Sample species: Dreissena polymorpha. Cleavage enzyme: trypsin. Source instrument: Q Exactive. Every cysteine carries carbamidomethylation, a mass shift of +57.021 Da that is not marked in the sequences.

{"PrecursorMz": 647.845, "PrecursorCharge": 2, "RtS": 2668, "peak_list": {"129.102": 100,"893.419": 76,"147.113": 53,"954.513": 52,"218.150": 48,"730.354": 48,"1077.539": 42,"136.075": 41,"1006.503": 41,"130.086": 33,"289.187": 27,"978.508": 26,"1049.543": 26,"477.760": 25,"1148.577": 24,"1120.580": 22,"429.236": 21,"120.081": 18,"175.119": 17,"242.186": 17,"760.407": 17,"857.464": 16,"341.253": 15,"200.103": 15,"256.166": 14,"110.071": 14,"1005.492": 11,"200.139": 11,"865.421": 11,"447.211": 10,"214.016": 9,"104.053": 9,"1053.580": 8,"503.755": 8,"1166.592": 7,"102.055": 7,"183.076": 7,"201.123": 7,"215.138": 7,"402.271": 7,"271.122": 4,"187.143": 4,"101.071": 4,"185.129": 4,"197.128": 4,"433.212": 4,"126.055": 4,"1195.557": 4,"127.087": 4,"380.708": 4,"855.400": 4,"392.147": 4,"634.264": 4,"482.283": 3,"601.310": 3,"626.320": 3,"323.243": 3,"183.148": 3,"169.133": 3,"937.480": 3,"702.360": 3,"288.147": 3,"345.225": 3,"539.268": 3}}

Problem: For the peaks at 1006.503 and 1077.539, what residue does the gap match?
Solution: The gap amounts to 71.036; the matching residue is alanine (A) at residue mass 71.037.

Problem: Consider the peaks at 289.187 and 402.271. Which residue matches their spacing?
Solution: Measured gap 113.084 versus residue mass 113.084: a match to leucine or isoleucine (L/I).

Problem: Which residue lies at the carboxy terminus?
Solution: Lysine, i.e. K.

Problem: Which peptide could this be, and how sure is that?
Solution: MRLEAEYLAAK
Match probability: 99%

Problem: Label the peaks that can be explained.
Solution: 147.11 = y1 +K | 218.15 = y2 +A | 289.19 = y3 +A | 402.27 = y4 +L | 288.15 = b2 +MR | 601.31 = b5 +LEA | 730.35 = b6 +E | 893.42 = b7 +Y | 447.21 = b7^2+ | 1006.50 = b8 +L | 503.76 = b8^2+ | 1077.54 = b9 +A | 539.27 = b9^2+ | 1148.58 = b10 +A | 129.10 = y1-H2O | 130.09 = y1-NH3 | 200.14 = y2-H2O | 201.12 = y2-NH3 | 271.12 = b2-NH3 | 702.36 = a6 | 865.42 = a7 | 978.51 = a8 | 1049.54 = a9 | 1120.58 = a10 | 185.13 = internal-LA | 256.17 = internal-LAA | 102.06 = imm. E | 104.05 = imm. M | 136.08 = imm. Y

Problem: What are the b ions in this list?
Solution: b2, b5, b6, b7, b8, b9 and b10.

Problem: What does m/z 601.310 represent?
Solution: What appears at m/z 601.310 is b5, namely the first 5 residues (MRLEA), charge 1+.